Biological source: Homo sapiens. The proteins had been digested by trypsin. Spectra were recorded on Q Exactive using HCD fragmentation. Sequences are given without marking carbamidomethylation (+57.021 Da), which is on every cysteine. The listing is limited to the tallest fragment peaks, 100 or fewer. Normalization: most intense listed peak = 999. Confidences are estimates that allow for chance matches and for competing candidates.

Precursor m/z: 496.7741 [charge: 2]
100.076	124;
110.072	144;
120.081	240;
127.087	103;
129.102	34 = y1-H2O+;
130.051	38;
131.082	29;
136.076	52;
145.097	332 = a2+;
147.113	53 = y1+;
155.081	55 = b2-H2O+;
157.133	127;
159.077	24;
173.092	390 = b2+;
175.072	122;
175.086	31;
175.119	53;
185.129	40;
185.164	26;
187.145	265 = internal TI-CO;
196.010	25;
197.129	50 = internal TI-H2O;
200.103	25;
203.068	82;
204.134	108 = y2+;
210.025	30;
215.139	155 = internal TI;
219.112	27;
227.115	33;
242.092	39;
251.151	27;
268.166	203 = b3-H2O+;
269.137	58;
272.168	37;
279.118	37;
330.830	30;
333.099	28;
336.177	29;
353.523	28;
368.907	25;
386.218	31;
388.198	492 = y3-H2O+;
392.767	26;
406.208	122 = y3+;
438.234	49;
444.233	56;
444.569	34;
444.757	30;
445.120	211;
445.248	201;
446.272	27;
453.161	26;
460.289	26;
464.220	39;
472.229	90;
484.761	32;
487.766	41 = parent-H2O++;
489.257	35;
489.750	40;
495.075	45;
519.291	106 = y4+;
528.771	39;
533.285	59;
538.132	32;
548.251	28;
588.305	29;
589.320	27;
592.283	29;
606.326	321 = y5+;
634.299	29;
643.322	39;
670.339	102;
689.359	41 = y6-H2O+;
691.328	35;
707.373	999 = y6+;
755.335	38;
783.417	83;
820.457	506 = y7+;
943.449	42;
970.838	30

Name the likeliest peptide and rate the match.
ATITSLW(ox)GK
Reliability: 90%